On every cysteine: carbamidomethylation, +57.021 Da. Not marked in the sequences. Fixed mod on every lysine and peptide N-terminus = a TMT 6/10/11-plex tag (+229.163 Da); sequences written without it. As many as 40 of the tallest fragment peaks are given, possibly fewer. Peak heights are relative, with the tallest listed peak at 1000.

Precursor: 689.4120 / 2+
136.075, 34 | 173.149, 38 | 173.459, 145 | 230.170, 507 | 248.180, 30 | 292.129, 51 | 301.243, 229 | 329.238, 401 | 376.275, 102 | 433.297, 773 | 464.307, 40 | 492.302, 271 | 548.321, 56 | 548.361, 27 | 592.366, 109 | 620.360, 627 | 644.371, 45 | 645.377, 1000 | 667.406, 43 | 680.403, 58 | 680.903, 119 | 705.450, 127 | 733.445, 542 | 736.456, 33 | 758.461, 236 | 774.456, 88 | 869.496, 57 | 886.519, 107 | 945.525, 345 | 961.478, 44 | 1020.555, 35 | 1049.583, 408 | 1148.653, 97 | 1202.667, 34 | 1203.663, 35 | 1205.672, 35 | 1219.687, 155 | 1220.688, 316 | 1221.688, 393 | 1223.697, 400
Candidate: VYQLPDGK
Conf.: 0.99
Modified residues: only the fixed ones
Formula: C58[13C]8H106N12[15N]2O17
Theoretical neutral mass: 1376.8069 Da
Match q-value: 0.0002
Source protein: Actin-related protein T3 (ACTRT3, Q9BYD9)
Location: 236-243
Protein's organism: Homo sapiens
Peak assignments:
376.28,y1 +K
433.30,y2 +G
548.32,y3 +D
645.38,y4 +P
758.46,y5 +L
886.52,y6 +Q
1049.58,y7 +Y
329.24,b1 +V
492.30,b2 +Y
620.36,b3 +Q
733.45,b4 +L
945.53,b6 +PD
869.50,y6-NH3
301.24,a1
464.31,a2
592.37,a3
705.45,a4
680.40,parent-H2O++
680.90,parent-NH3++
292.13,int. YQ
136.08,Y immonium
230.17,intact tag

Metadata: The material is from Homo sapiens. The sample: material: sperm from semen; clinical group: normal. The proteins underwent trypsin digestion. Instrument: Orbitrap Fusion, HCD.